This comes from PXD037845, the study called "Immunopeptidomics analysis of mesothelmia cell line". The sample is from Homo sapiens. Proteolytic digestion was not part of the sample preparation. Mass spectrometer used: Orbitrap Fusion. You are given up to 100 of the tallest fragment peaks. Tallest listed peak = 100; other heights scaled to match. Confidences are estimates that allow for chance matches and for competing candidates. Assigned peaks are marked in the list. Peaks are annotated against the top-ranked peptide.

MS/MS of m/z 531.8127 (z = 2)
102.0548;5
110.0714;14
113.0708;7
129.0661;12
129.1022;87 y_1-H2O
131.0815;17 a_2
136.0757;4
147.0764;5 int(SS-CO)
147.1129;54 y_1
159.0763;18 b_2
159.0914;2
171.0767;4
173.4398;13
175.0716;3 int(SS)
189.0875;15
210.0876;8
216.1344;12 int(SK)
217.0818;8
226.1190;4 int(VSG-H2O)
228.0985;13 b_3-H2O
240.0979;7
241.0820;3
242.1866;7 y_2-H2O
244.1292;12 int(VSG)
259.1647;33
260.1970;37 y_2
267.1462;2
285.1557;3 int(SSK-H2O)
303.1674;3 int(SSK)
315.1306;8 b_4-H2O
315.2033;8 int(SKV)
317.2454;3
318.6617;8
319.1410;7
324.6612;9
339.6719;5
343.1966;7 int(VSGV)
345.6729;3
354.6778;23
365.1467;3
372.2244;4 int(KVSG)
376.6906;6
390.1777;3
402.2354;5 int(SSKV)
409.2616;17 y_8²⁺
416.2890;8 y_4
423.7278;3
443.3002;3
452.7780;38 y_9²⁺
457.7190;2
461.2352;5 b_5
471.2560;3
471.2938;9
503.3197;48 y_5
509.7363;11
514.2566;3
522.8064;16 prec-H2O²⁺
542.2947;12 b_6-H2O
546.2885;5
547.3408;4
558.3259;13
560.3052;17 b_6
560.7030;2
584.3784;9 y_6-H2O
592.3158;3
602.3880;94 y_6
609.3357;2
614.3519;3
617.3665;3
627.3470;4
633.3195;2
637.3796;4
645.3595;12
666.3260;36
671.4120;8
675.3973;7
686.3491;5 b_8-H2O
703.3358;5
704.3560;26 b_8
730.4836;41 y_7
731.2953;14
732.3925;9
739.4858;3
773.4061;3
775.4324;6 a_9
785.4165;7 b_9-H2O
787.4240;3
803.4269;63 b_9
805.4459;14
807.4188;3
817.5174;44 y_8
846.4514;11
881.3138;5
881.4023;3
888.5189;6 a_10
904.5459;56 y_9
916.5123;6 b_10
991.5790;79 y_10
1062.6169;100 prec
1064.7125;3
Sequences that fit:
1. ASSSKVSGVLK (0.99)
Molecular formula: C45H83N13O16
Calculated monoisotopic mass: 1061.6081 Da
Precursor mass error: +2.6 ppm
Intensity explained: 70%
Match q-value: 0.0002
From protein: Probable splicing factor YJU2B (YJU2B, P13994)
Order not shown by the fragments: none